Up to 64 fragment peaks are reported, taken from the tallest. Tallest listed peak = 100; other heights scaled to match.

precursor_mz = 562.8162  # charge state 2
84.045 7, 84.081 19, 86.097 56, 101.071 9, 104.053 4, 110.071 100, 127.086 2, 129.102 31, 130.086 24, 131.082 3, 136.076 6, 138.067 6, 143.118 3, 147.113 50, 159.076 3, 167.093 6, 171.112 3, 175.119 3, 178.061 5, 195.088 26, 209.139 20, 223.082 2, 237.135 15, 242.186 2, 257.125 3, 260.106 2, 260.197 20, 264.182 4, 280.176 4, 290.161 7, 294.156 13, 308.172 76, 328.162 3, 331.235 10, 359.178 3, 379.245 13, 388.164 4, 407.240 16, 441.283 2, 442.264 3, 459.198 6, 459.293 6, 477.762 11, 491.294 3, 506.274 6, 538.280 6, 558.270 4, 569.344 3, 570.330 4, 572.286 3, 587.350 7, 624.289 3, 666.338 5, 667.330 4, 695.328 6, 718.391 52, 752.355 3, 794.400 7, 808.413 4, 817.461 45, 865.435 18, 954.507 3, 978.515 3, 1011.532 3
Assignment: LGHVMQQALK
Posterior probability: 99%
Monoisotopic mass: 1123.6172 Da; Explained intensity: 91%; Backbone bonds with an ion: 9 of 9; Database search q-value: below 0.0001; Source protein: Uncharacterized protein (LtaPh_1507700, A0A640KDV4); Precursor neutral mass: 1123.618 Da
Peak annotations: 84.045 immonium Q-NH3, 84.081 immonium K-NH3, 86.097 immonium L/I, 101.071 immonium Q, 104.053 immonium M, 110.071 immonium H, 129.102 y1-H2O+, 130.086 y1-NH3+, 143.118 a2+, 147.113 y1+, 167.093 int. GH-CO, 171.112 b2+, 195.088 int. GH, 209.139 int. HV-CO, 237.135 int. HV, 242.186 y2-H2O+, 257.125 int. QQ, 260.106 int. MQ, 260.197 y2+, 280.176 a3+, 290.161 b3-H2O+, 294.156 int. GHV, 308.172 b3+, 328.162 int. QQA, 331.235 y3+, 379.245 a4+, 388.164 int. MQQ, 407.240 b4+, 441.283 y4-H2O+, 442.264 y4-NH3+, 459.198 int. MQQA, 459.293 y4+, 477.762 y8++, 506.274 y9++, 538.280 b5+, 570.330 y5-NH3+, 587.350 y5+, 666.338 b6+, 718.391 y6+, 794.400 b7+, 817.461 y7+, 865.435 b8+, 978.515 b9+, 1011.532 y9+

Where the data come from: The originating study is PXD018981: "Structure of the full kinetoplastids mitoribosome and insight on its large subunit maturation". Species listed for the study: Leishmania tarentolae and Trypanosoma cruzi cruzi. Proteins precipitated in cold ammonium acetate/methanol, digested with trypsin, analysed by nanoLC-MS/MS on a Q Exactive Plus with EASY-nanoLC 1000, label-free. The digest was prepared with trypsin.